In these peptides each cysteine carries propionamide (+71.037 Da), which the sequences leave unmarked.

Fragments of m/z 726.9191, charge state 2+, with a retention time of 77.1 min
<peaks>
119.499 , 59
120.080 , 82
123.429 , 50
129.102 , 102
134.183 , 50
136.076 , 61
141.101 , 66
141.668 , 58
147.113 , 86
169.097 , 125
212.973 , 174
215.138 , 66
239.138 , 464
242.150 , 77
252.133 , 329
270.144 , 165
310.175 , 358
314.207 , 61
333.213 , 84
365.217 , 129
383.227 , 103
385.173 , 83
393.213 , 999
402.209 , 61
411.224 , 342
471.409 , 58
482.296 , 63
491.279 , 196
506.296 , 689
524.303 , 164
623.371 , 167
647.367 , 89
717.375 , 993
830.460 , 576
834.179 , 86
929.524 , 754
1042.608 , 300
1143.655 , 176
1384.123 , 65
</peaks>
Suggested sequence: [+27.9949]-IPATIVLPEGTSVK, probable
Molecular formula: C66H113N15O21 | Monoisotopic mass: 1451.8235 Da | Precursor mass error: +0.1 ppm | Share of listed intensity explained: 88% | Cleavages seen: 9 of 13 | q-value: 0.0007 | Order not fixed by the main ion series: I1-P2, P8-E9, G10-T11, S12-V13
Annotation:
147.113 y_1
333.213 y_3
491.279 y_5
717.375 y_7
830.460 y_8
929.524 y_9
1042.608 y_10
1143.655 y_11
239.138 b_2
310.175 b_3
411.224 b_4
524.303 b_5
623.371 b_6
129.102 y_1-H2O
647.367 y_13-H2O(2+)
393.213 b_4-H2O
506.296 b_5-H2O
383.227 a_4
141.101 internal-PA-CO
169.097 internal-PA
215.138 internal-TI
252.133 internal-PAT-H2O
270.144 internal-PAT
314.207 internal-TIV
385.173 internal-PEGT
482.296 internal-PATIV

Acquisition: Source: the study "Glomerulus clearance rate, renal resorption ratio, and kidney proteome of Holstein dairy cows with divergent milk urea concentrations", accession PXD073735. Origin (species): Bos taurus. The sample: strain: German Holstein; material: kidney cortex and medulla; medium: total mixed ration, 15% crude protein. Digestion enzyme: trypsin. Spectra were acquired on Q Exactive HF.